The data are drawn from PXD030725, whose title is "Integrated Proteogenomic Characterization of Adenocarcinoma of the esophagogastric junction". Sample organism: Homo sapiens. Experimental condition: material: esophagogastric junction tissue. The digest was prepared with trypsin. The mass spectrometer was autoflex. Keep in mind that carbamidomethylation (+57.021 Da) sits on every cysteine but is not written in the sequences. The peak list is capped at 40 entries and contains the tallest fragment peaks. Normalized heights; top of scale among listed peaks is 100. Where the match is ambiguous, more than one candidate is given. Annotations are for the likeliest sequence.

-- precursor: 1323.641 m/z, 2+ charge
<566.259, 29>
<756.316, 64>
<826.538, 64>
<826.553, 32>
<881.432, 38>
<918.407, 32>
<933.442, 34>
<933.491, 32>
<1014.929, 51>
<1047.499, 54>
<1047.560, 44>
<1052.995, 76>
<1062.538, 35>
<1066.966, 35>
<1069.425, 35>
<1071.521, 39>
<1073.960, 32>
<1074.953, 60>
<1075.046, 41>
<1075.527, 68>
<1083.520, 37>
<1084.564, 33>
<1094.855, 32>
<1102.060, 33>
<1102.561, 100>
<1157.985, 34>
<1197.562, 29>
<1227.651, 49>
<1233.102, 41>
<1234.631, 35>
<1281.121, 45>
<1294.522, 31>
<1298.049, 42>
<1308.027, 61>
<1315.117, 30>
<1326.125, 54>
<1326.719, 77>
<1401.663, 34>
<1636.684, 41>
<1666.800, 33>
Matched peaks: 933.49 -> y8, 1102.06 -> y19(2+), 756.32 -> b8, 1083.52 -> b11 +LLT, 1197.56 -> b12-NH3, 1315.12 -> precursor-NH3(2+)
Best hit: GEGEAPQSLLTMEEIQSVEETQIK 0.60; MAENREPRGAVEAELDPVEYTLR at M+1 0.10
More than one peptide fits the precursor and some of the fragments.